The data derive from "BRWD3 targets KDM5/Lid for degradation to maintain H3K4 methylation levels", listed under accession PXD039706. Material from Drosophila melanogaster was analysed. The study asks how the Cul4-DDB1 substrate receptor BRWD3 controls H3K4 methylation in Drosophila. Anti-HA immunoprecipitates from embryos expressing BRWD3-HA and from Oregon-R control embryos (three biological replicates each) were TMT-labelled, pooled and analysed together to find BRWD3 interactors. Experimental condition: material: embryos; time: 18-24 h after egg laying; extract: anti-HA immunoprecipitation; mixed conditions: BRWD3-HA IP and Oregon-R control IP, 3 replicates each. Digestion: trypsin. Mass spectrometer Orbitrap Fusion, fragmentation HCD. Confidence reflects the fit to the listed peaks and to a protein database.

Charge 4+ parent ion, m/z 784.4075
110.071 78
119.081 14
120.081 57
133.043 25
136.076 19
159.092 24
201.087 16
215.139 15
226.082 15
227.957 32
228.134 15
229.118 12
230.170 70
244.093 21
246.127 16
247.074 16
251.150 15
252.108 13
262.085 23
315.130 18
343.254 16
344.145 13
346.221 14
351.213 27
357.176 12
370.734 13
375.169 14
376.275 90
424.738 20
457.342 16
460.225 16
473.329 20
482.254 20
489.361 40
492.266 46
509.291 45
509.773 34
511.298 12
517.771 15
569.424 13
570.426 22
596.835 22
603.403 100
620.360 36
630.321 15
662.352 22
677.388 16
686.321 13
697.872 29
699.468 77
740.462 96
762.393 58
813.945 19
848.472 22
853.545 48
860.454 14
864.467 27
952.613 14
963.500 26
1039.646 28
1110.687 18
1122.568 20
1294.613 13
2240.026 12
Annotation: {"376.28": "y1 +K[+229.1629]", "489.36": "y2 +I", "603.40": "y3 +N", "740.46": "y4 +H", "370.73": "y4^2+", "853.55": "y5 +L", "952.61": "y6 +V", "1039.65": "y7 +S", "1110.69": "y8 +A", "677.39": "y10^2+ +NE", "813.95": "y12^2+ +C[+57.0215]L", "864.47": "y13^2+ +T", "620.36": "b3 +FDK[+229.1629]", "848.47": "b5 +VE", "424.74": "b5^2+", "963.50": "b6 +D", "482.25": "b6^2+", "1294.61": "b9 +MAE", "351.21": "b4-18^2+", "201.09": "AE internal", "215.14": "LT internal", "226.08": "NE-18 internal", "228.13": "LN internal", "229.12": "VE internal", "244.09": "NE internal", "247.07": "DM internal", "251.15": "LH internal", "252.11": "HN internal", "262.09": "TC[+57.0215] internal", "315.13": "NEA internal", "344.15": "VED internal", "357.18": "LNE internal", "375.17": "LTC[+57.0215] internal", "110.07": "imm(H)", "120.08": "imm(F)", "133.04": "imm(C(cam))", "230.17": "tag ion"}
Sequences that fit: {"FDK[+229.1629]VEDMAELTC[+57.0215]LNEASVLHNIK[+229.1629]": "fairly high"}
Modified residues: a TMT 6/10/11-plex tag on K3, carbamidomethylation on C12 and a TMT 6/10/11-plex tag on K23; Molecular formula: C131[13C]8H226N32[15N]2O43S2; Error: -5.9 ppm; Intensity explained: 63%; Bonds covered: 15 of 22; Neutral mass: 3133.601 Da